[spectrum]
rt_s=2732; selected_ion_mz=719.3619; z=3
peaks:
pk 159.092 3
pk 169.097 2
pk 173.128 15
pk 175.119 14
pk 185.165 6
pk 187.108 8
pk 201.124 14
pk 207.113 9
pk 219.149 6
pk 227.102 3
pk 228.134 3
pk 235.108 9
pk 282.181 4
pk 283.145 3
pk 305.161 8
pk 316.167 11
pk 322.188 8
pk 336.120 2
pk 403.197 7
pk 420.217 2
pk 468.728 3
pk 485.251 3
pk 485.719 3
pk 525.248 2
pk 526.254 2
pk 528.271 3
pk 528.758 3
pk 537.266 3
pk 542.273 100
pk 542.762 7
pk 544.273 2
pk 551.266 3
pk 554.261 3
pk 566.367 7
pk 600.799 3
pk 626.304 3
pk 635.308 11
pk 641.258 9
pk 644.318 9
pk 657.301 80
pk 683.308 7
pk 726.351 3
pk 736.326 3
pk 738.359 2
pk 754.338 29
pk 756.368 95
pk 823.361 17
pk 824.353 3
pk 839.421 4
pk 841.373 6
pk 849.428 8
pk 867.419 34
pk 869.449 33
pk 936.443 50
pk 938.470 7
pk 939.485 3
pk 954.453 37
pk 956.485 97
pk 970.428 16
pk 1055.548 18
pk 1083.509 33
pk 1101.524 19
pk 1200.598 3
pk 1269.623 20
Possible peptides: {"LSSHEEALSFVSLVDGYFR": 0.99}
Molecular formula: C98H146N24O31 | Matched intensity: 84% | From protein: Tyrosine-protein kinase JAK1 (JAK1, P23458) | Protein's organism: Homo sapiens | Neutral mass: 2155.064 Da | Order not fixed by the main ion series: L1-S2, S3-E5, E6-A7
Marked peaks: VS-H2O internal 169.097; a2 173.128; y1 175.119; VS internal 187.108; b2 201.124; SF-CO internal 207.113; SF internal 235.108; y2-NH3 305.161; y2 322.188; DGY internal 336.120; b9-H2O²⁺ 468.728; y3 485.251; y4-NH3 525.248; y4 542.273; b10²⁺ 551.266; b5 554.261; b11²⁺ 600.799; b12-H2O²⁺ 635.308; b12²⁺ 644.318; y5 657.301; b7-H2O 736.326; y6-H2O 738.359; b7 754.338; y6 756.368; a8 839.421; b8 867.419; y7 869.449; b9-H2O 936.443; y8-H2O 938.470; b9 954.453; y8 956.485; y9 1055.548; b10-H2O 1083.509; b10 1101.524; b11 1200.598; b12-H2O 1269.623

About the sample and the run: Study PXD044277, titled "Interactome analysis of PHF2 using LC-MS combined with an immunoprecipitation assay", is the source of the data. Species of origin: Homo sapiens. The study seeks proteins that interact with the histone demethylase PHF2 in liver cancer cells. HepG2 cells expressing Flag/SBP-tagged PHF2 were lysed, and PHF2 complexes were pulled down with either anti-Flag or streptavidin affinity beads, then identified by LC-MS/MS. The sample: strain: HepG2; material: cells; genotype: overexpression of Flag/SBP-tagged PHF2; extract: anti-Flag affinity pull-down; treatment: bait: Flag/SBP-PHF2. The sample was digested using trypsin. Note that the data were acquired on Q Exactive with HCD fragmentation.